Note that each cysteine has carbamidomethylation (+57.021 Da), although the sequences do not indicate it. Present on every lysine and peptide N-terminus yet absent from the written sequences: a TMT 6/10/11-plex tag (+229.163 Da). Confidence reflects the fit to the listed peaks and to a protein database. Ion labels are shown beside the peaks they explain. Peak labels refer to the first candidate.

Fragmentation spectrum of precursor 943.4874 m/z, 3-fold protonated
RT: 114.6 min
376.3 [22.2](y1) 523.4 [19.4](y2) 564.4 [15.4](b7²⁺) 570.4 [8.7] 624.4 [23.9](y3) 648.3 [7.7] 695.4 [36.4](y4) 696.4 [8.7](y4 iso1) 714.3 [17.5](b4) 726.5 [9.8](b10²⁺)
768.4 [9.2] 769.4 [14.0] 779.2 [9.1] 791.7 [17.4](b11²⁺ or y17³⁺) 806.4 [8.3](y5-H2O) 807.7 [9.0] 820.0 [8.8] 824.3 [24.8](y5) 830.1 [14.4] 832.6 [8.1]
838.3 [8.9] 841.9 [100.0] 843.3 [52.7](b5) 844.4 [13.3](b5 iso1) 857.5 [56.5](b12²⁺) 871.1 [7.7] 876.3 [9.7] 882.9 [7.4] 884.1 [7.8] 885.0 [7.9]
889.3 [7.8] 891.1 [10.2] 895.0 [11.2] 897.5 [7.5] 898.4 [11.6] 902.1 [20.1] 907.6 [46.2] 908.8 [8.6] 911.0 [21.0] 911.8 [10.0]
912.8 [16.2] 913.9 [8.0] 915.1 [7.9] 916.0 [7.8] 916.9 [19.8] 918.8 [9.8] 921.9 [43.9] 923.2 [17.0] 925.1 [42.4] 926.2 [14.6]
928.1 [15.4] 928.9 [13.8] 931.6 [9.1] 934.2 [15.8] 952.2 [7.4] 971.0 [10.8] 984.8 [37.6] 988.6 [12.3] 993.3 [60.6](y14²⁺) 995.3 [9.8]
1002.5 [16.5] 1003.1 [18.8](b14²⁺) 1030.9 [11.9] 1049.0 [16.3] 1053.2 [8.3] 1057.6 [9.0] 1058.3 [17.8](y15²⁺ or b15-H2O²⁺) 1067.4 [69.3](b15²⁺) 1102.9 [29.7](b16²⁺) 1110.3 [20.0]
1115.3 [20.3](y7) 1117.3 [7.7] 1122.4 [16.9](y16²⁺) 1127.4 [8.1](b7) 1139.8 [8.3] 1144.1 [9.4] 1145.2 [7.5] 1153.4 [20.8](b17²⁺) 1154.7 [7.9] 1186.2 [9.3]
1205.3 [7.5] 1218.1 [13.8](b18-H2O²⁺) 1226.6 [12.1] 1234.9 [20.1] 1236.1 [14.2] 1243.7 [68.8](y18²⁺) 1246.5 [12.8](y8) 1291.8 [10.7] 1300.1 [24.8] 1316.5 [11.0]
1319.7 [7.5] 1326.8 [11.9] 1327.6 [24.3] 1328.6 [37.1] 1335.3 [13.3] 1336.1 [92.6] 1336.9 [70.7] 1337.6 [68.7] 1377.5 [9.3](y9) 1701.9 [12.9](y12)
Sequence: INQEEQRPVQMMYQEATFK
Conf.: high, 99%
Molecular formula: C118[13C]8H200N30[15N]2O37S2; Monoisotopic mass: 2827.4403 Da; Error: +0.0 ppm; Explained intensity: 36%; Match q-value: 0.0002; Species: Homo sapiens; Precursor neutral mass: 2827.440 Da; Order not fixed by the main ion series: N2-Q3, Q6-R7, P8-Q10, Y13-Q14

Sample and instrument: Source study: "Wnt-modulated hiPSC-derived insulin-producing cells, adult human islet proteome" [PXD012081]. Organism: Homo sapiens. The sample: run type: fraction series; material: hiPSC-derived pancreatic endocrine cells and adult pancreatic islets (mixed in TMT pool); extract: basic pH reversed-phase peptide fraction. The protease used was trypsin. Instrument used: Orbitrap Fusion. Fragmentation used: CID. The fragment scans are low resolution (about ±0.5 m/z).